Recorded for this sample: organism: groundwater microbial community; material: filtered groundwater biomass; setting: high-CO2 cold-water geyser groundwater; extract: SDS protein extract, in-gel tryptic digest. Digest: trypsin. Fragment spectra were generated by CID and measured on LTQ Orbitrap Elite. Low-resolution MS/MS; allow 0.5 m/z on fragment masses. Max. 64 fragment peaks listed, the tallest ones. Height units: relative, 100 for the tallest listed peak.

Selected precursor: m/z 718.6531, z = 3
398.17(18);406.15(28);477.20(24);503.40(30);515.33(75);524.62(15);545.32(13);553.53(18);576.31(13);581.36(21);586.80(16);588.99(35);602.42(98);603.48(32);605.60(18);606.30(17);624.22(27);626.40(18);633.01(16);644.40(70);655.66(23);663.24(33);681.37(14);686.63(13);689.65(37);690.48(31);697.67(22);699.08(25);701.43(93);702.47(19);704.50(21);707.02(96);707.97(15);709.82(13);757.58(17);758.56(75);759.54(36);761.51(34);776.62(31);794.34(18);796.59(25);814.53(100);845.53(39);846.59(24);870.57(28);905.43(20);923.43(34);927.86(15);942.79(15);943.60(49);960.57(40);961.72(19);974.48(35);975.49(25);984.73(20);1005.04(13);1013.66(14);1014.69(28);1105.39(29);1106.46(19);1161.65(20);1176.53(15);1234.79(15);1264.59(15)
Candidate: EGNDFYHEMADSGVVNLEK
Chance of being right: 99%
Alternatives: none
Formula: C92H136N24O34S
Theoretical neutral mass: 2152.9371 Da
Share of listed intensity explained: 33%
Backbone bonds with an ion: 8 of 18
Fragment ions: 503.40 (y4), 602.42 (y5), 701.43 (y6), 758.56 (y7), 845.53 (y8), 960.57 (y9), 796.59 (y14++), 984.73 (y17++), 699.08 (b12++), 776.62 (b14++), 398.17 (b4-H2O), 1176.53 (b10-H2O), 603.48 (y5 iso1), 702.47 (y6 iso1), 759.54 (y7 iso1), 846.59 (y8 iso1), 961.72 (y9 iso1)